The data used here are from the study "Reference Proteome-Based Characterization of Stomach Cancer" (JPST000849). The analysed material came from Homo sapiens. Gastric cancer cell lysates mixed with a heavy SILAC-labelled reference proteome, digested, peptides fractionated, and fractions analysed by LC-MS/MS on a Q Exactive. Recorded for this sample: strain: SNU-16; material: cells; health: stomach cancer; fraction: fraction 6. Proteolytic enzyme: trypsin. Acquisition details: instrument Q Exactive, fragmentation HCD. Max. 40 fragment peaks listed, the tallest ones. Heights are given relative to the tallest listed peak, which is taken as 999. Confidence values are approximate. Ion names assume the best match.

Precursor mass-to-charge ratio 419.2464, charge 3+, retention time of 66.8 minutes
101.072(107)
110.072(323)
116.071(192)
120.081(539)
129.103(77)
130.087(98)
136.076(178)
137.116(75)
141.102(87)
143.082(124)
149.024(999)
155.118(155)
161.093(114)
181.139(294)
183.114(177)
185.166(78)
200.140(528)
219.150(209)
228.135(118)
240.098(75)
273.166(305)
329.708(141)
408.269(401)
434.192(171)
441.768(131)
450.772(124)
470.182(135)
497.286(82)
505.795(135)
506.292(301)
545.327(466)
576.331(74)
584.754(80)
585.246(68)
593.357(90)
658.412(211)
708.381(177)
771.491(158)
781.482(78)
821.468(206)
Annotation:
Q immonium: 101.07
H immonium: 110.07
y1: 181.14
a2: 200.14
b2: 228.14
y5^2+: 273.17
y6^2+: 329.71
y4: 408.27
y8-H2O^2+: 441.77
y8^2+: 450.77
y9-H2O^2+: 505.80
y9-NH3^2+: 506.29
y5: 545.33
y6: 658.41
y7: 771.49
Possible identities: {"NLQEILHGAVR[Label:13C(6)]": "99%"}
Molecular formula: C48[13C]6H92N18O16 | Precursor error: +2.7 ppm | Backbone bonds with an ion: 7 of 10 | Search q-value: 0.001 | Organism: Homo sapiens | Residues whose order the peaks leave open: N1-L2, G8-V10